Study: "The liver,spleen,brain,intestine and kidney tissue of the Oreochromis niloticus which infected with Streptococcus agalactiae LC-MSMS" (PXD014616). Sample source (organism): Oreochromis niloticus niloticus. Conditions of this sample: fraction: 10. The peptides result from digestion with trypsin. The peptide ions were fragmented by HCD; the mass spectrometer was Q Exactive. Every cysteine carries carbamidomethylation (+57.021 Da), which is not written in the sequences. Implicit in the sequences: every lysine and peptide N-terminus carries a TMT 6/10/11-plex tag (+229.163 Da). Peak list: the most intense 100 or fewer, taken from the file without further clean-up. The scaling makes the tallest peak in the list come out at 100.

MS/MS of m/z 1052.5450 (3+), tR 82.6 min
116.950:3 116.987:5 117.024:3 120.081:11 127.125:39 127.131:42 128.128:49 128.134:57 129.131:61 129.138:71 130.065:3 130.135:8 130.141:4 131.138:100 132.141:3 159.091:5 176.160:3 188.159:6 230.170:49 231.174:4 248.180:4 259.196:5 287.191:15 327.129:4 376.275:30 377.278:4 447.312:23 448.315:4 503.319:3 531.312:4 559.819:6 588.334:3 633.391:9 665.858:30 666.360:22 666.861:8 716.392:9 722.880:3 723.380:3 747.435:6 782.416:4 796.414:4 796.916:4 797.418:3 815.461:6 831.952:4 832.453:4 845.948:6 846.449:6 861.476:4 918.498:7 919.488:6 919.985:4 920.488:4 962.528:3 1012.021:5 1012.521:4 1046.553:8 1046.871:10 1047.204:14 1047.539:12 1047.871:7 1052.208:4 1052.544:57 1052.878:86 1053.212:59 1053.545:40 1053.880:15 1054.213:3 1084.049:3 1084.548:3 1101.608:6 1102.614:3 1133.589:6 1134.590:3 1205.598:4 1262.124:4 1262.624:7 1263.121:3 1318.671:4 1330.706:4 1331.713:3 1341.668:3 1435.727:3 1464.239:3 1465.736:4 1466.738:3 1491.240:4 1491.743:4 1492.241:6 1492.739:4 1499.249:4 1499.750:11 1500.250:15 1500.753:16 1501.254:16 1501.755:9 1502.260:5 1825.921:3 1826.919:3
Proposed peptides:
- GPFGQVFRPDNFVFGEEHGRDLLHR (0.99)
Modifications: only the fixed ones | Molecular formula: C141[13C]4H212N41[15N]O38 | Monoisotopic mass: 3154.6052 Da | Precursor mass error: +2.5 ppm | Matched intensity: 76% | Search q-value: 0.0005 | Taxon: Oreochromis niloticus | Order taken from the database: P2-F3, P9-D10, G15-R25
Peak annotations:
1318.67 y_11
1465.74 y_12
1825.92 y_15
287.19 b_1
531.31 b_3
588.33 b_4
716.39 b_5
815.46 b_6
962.53 b_7
559.82 b_8^2+
1330.71 b_10
665.86 b_10^2+
722.88 b_11^2+
796.41 b_12^2+
845.95 b_13^2+
919.49 b_14^2+
1101.61 b_8-17
259.20 a_1
503.32 a_3
1046.87 precursor-17^3+
1052.54 precursor^3+
327.13 internal-PDN
120.08 immonium F
230.17 whole tag
127.13 reporter ion
127.13 reporter ion
128.13 reporter ion
128.13 reporter ion
129.13 reporter ion
129.14 reporter ion
130.14 reporter ion
130.14 reporter ion
131.14 reporter ion
132.14 reporter ion isotope
231.17 whole tag isotope
666.36 b_10^2+ isotope
666.86 b_10^2+ 2nd isotope
723.38 b_11^2+ isotope
796.92 b_12^2+ isotope
797.42 b_12^2+ 2nd isotope
846.45 b_13^2+ isotope
919.99 b_14^2+ isotope
920.49 b_14^2+ 2nd isotope
1047.20 precursor-17^3+ isotope
1047.54 precursor-17^3+ 2nd isotope
1047.87 precursor-17^3+ 3rd isotope
1052.88 precursor^3+ isotope
1053.21 precursor^3+ 2nd isotope
1053.55 precursor^3+ 3rd isotope
1102.61 b_8-17 isotope
1331.71 b_10 isotope
1466.74 y_12 isotope
1826.92 y_15 isotope